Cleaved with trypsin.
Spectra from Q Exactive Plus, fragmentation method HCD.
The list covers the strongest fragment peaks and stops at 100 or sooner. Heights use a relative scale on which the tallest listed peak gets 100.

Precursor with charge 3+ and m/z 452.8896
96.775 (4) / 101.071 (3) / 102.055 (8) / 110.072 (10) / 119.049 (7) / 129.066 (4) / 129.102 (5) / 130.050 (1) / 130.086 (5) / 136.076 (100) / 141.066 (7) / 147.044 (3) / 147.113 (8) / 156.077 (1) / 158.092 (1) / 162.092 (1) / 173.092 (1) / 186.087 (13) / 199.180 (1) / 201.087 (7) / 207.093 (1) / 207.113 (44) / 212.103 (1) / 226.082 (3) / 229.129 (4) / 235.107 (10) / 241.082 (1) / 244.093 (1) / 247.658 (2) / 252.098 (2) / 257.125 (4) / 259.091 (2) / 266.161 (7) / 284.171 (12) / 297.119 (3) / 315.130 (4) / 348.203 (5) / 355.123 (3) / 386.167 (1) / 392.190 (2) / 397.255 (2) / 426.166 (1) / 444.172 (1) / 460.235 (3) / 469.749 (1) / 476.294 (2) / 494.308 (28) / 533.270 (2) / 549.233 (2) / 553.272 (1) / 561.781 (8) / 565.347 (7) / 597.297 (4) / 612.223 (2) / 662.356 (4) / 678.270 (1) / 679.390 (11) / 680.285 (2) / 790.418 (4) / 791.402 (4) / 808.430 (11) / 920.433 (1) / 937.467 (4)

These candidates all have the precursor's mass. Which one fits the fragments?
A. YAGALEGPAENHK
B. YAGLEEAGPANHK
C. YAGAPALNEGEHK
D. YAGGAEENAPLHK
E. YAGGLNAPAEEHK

The answer is D. Matched b and y ions by option: 6 for A, 6 for B, 7 for C, 15 for D and 7 for E.

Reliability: confident
Identified fragments:
- Imm-Y, 136.08
- a2, 207.11
- y4, 494.31
- int(NA), 186.09
- y2, 284.17
- y7, 808.43
- y6, 679.39
- b2, 235.11
- Imm-H, 110.07
- Imm-E, 102.06
- y1, 147.11
- y11^2, 561.78
- y5, 565.35
- y2-H2O, 266.16
- int(AE), 201.09
- y1-H2O, 129.10
- int(PLH), 348.20
- y1-NH3, 130.09
- y12^2, 597.30
- y8, 937.47
- y6-NH3, 662.36
- int(ENA), 315.13
- y7-H2O, 790.42
- int(AG), 129.07
- int(AGGA), 257.13
- y7-NH3, 791.40
- int(AG-CO), 101.07
- y8-H2O^2, 460.24
- int(ENA-H2O), 297.12
- int(EN-H2O), 226.08
- y3, 397.26
- y4-H2O, 476.29
- y4^2, 247.66
- int(EE), 259.09
- y10^2, 533.27
- b6, 549.23
- int(AEEN), 444.17
- int(EE-H2O), 241.08
- int(NA-CO), 158.09
- int(AE-CO), 173.09
- int(EN), 244.09
- y11-NH3^2, 553.27
- y8-NH3, 920.43
- b7, 678.27